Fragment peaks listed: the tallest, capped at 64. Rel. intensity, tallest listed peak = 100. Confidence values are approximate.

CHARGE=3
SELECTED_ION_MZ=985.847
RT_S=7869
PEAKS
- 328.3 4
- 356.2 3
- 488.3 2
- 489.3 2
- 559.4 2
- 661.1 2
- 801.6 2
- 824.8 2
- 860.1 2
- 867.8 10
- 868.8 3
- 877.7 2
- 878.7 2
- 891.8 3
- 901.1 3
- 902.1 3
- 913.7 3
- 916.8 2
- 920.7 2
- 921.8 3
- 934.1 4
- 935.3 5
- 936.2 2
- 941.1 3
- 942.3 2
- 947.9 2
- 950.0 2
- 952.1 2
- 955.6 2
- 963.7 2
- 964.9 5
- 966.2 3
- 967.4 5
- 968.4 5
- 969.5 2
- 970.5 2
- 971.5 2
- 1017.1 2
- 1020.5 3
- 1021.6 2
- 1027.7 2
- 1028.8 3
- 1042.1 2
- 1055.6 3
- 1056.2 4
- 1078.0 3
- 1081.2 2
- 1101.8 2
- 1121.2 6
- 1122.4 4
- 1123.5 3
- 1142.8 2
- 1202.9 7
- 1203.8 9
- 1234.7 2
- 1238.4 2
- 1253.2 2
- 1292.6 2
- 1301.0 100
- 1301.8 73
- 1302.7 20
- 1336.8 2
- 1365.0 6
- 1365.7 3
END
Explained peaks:
y8: 801.6
y17++: 935.3
y20++: 1055.6
y21++: 1121.2
y22++: 1202.9
y24++: 1301.0
y26++: 1365.0
b5: 356.2
b21++: 1078.0
Call: VGAGAPVYMAAVLEYLTAEILELAGNAAR and a sodium ion in place of a proton (+21.982 Da), position not fixed by the fragments
How sure: toss-up, 40%
Alternatives: none in contention
Precursor neutral mass: 2954.519 Da

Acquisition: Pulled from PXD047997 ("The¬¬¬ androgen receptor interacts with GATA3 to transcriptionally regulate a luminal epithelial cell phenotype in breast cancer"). Organism(s): Homo sapiens. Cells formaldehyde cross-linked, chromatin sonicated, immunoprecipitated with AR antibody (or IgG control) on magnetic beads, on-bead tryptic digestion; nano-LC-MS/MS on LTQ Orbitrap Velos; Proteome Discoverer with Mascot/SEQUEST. Experimental condition: material: breast cancer cell line chromatin; extract: chromatin immunoprecipitation (RIME). Protease for the digest: trypsin. How were the spectra acquired? On LTQ Orbitrap Velos, using CID. Fragment tolerance: 0.5 m/z.